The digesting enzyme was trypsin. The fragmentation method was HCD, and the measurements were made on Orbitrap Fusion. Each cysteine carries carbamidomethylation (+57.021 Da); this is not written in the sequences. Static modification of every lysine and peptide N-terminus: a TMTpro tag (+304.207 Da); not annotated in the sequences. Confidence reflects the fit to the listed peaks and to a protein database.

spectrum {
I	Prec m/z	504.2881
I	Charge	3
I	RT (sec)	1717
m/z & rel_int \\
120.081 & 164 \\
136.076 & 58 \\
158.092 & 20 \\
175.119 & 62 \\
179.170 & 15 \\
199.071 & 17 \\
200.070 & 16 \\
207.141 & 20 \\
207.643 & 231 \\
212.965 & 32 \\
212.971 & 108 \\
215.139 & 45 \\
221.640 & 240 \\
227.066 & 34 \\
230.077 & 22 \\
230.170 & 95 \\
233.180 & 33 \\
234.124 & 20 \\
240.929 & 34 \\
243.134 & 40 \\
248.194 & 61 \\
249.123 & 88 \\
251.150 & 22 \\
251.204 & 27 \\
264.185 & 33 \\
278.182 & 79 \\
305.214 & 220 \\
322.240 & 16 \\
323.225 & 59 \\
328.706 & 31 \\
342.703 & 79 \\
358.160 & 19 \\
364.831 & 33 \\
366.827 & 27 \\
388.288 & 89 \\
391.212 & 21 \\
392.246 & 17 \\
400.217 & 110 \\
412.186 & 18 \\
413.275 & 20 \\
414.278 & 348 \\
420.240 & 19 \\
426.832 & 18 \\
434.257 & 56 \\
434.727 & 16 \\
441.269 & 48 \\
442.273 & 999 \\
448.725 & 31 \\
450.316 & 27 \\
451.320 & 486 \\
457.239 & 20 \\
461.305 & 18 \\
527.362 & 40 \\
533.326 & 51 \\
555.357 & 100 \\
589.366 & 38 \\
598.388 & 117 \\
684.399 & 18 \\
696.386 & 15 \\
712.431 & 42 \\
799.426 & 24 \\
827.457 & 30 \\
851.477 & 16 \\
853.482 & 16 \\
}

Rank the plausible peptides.
HLEDNFK
Certainty: confident, 99%
Next best: n/a

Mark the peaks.
120.08 is imm F | 215.14 is internal LE-CO | 221.64 is b(1)²⁺ | 230.08 is internal DN | 243.13 is internal LE | 278.18 is b(2)²⁺ | 305.21 is tag ion | 342.70 is b(3)²⁺ | 358.16 is internal LED | 391.21 is b(4)-H2O²⁺ | 400.22 is b(4)²⁺ | 414.28 is a(1) | 442.27 is b(1) | 448.73 is b(5)-NH3²⁺ | 451.32 is y(1) | 457.24 is b(5)²⁺ | 527.36 is a(2) | 555.36 is b(2) | 598.39 is y(2) | 684.40 is b(3) | 712.43 is y(3) | 799.43 is b(4) | 827.46 is y(4)

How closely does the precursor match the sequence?
The computed m/z is 504.2885; the error is therefore -0.8 ppm.

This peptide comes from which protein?
Phosphodiesterase (Pde8a, Q76KC6), residues 799 to 805.

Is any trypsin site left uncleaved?
No.

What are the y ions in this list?
y1, y2, y3 and y4.